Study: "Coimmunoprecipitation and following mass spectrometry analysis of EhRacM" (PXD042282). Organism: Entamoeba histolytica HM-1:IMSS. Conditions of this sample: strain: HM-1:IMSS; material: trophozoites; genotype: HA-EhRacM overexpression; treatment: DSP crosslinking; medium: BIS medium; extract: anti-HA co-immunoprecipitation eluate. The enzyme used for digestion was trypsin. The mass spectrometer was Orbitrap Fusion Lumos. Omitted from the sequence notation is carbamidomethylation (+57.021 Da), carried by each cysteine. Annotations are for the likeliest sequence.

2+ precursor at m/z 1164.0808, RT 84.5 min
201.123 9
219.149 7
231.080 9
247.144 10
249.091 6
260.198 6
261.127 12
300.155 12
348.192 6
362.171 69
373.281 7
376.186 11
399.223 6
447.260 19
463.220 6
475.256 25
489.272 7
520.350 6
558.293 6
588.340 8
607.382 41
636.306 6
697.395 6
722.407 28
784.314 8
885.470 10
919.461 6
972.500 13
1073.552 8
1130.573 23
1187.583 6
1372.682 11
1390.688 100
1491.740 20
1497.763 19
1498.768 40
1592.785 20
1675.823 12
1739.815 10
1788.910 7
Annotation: {"y2 +LK": 260.198, "y3 +L": 373.281, "y4 +F": 520.350, "y5 +S": 607.382, "y6 +N[Deamidated]": 722.407, "y7 +Y": 885.470, "y8 +S": 972.500, "y9 +T": 1073.552, "y10 +G": 1130.573, "y12 +PY": 1390.688, "y13 +T": 1491.740, "y14 +T": 1592.785, "y15 +M[Oxidation]": 1739.815, "b2 +VF": 247.144, "b3 +D": 362.171, "b4 +I": 475.256, "b5 +I": 588.340, "y12-H2O": 1372.682, "y15-CH4SO": 1675.823, "y16-CH4SO": 1788.910, "b8-H2O": 919.461, "a2": 219.149, "a4": 447.260, "internal M[Oxidation]T-H2O": 231.080, "internal M[Oxidation]T": 249.091, "internal IM[Oxidation]": 261.127, "internal TTP": 300.155, "internal SFL": 348.192, "internal FDI": 376.186, "internal IM[Oxidation]TT": 463.220, "internal FDII": 489.272}
Sequence: VFDIIM[Oxidation]TTPYGTSYN[Deamidated]SFLLK [secure]
Modifications: oxidation on M6 and deamidation on N15 | Formula: C109H163N21O33S | Calculated monoisotopic mass: 2326.1443 Da | Error: +1.2 ppm | Backbone bonds with an ion: 16 of 19 | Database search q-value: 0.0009 | Organism: Entamoeba histolytica | Observed mass: 2326.147 Da | Residues whose order the peaks leave open: V1-F2, P9-Y10, L19-K20